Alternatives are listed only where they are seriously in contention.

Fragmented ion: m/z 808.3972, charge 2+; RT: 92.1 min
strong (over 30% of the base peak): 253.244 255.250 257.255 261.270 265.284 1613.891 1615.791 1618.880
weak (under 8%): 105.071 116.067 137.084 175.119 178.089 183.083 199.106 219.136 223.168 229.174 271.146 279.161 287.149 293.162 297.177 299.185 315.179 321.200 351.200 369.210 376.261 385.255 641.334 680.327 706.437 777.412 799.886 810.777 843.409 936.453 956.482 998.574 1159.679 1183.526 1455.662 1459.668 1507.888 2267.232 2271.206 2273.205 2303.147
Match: (+304.21)-QSC(+57.02)YLC(+57.02)DLPR 0.90
PTMs: a TMTpro tag on the N-terminus, carbamidomethylation on C3 and carbamidomethylation on C6
Chemical formula: C62[13C]7H111N17[15N]2O21S2
Share of listed intensity explained: 27%
Bonds covered: 6 of 9
Precursor neutral mass: 1614.780 Da
Fragment matches:
175.119 → y1
385.255 → y3
680.327 → b3
799.886 → prec-NH3^2+
843.409 → b4
936.453 → y7
956.482 → b5
1183.526 → y9
1615.791 → prec

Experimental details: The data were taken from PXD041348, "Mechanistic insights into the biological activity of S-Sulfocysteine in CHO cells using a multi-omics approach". The origin of the sample is Cricetulus griseus. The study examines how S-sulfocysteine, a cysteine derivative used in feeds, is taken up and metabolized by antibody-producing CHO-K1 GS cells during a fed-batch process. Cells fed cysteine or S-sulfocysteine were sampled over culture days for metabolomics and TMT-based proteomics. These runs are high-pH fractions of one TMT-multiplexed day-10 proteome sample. Sample details: run type: fraction series; strain: CHO-K1 GS; material: cells; extract: tryptic peptides, high pH reversed-phase fraction; fraction: fraction 2. The sample was digested using trypsin. Source instrument: timsTOF Pro.